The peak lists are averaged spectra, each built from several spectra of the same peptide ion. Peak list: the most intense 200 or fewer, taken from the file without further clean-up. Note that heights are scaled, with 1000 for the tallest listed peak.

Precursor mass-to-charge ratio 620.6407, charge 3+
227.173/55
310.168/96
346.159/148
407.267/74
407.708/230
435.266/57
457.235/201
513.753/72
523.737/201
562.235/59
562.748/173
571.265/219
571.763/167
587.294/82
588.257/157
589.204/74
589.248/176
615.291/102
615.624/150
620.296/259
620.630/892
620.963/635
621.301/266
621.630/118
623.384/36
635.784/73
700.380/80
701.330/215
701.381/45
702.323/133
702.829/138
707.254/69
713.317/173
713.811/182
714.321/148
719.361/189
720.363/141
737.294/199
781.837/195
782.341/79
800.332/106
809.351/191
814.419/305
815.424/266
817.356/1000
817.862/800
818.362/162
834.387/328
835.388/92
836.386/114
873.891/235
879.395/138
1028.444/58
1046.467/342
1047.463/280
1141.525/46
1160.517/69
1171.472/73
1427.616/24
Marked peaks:
y2 +YK	310.168
y3 +F	457.235
y5 +VY	719.361
y6 +D	834.387
y8 +PD	1046.467
y8++	523.737
y9 +N	1160.517
y11++ +HQ	713.317
y12++ +H	781.837
y13++ +A	817.356
y14++ +I	873.891
b2 +LI	227.173
b4 +AH	435.266
b6 +HQ	700.380
b7 +N	814.419
b7++	407.708
b9++ +PD	513.753
b10 +D	1141.525
b10++	571.265
b12++ +VY	702.323
y8-H2O	1028.444
y10-H2O++	635.784
b10-NH3++	562.748
a4	407.267
p+++	620.630
int. AHH	346.159
int. PDDVYF	737.294
b10++ isotope	571.763
p+++ isotope	620.963
p+++ 2nd isotope	621.301
p+++ 3rd isotope	621.630
b6 isotope	701.381
b12++ isotope	702.829
y11++ isotope	713.811
y11++ 2nd isotope	714.321
y5 isotope	720.363
y12++ isotope	782.341
b7 isotope	815.424
y13++ isotope	817.862
y13++ 2nd isotope	818.362
y6 isotope	835.388
y8 isotope	1047.463
First choice: LIAHHQNPDDVYFYK (99%)
Elemental formula: C87H122N22O24

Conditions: The sample derives from Zea mays. Fragmentation method: CID.